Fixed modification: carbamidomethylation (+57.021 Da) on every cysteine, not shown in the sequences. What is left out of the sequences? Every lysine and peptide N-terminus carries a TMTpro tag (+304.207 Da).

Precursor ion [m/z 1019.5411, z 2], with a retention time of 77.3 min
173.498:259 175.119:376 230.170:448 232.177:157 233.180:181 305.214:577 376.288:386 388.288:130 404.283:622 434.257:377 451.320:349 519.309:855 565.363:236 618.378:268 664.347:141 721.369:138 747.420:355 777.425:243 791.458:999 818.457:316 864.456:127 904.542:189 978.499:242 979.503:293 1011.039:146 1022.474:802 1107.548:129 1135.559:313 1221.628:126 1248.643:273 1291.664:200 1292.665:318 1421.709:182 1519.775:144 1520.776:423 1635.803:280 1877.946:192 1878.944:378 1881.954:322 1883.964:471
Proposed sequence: VDVEALENSPGATYIR
Reliability: confident
Explained intensity: 40%
Measured neutral mass: 2037.068 Da
Assignments: y1 (175.119) | cleaved tag (305.214) | a1 (376.288) | b1 (404.283) | b2 (519.309) | b3 (618.378) | b4 (747.420) | y7 (777.425) | b5 (818.457) | y8 (864.456) | y9 (978.499) | y9 M+1 (979.503) | y10 (1107.548) | y12 (1291.664) | y14 (1519.775)
Further peaks fit a co-eluting peptide: ETEGWDILPENK (2+), giving y1 (451.320) | y2 (565.363) | b3 (664.347) | b4 (721.369) | y4 (791.458) | y5 (904.542) | b6 (1022.474) | b7 (1135.559) | b8 (1248.643)

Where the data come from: The sample was obtained from Rattus norvegicus. Digestion protease: trypsin. Setup: Orbitrap Fusion, HCD.